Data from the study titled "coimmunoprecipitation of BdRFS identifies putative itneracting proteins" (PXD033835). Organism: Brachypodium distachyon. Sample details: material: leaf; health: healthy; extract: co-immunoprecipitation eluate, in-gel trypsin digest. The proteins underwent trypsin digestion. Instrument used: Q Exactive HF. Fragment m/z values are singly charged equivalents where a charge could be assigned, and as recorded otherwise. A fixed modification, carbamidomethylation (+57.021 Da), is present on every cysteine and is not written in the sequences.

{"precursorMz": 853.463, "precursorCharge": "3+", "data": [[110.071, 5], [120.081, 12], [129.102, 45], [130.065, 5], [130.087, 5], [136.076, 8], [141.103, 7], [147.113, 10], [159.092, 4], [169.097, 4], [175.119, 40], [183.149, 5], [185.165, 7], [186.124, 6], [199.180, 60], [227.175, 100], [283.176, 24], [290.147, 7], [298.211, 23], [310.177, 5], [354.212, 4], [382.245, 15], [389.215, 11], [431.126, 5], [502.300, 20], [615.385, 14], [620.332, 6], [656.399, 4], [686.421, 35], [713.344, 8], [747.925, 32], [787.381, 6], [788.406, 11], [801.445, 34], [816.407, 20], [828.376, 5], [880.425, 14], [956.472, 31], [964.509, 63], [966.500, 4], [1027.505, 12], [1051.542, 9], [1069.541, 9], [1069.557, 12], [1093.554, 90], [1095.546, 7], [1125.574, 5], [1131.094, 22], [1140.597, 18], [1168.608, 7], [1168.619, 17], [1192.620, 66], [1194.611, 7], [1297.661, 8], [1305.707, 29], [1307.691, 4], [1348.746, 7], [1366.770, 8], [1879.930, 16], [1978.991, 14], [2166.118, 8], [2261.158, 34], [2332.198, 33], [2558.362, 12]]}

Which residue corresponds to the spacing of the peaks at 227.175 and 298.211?
With a residue mass of 71.037, alanine (A) matches the gap of 71.036.

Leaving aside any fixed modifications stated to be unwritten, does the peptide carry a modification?
None to report.

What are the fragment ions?
136.08: imm Y, 141.10: int(AP-CO), 169.10: int(AP), 175.12: y1, 186.12: int(GK), 199.18: a2, 227.18: b2, 283.18: int(PGK), 290.15: y2, 298.21: b3, 354.21: int(APGK), 382.25: int(PGKV), 389.22: y3, 502.30: y4, 615.39: y5, 686.42: y6, 801.45: y7, 964.51: y8, 1093.55: y9, 1125.57: b11, 1131.09: y20++, 1192.62: y10, 1305.71: y11, 1348.75: b13-H2O, 1366.77: b13, 1879.93: y16, 1978.99: y17, 2261.16: y20, 2332.20: y21, 2558.36: precursor

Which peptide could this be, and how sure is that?
1) LLAPGKVSEDDKLVEYDALLVDR - almost certain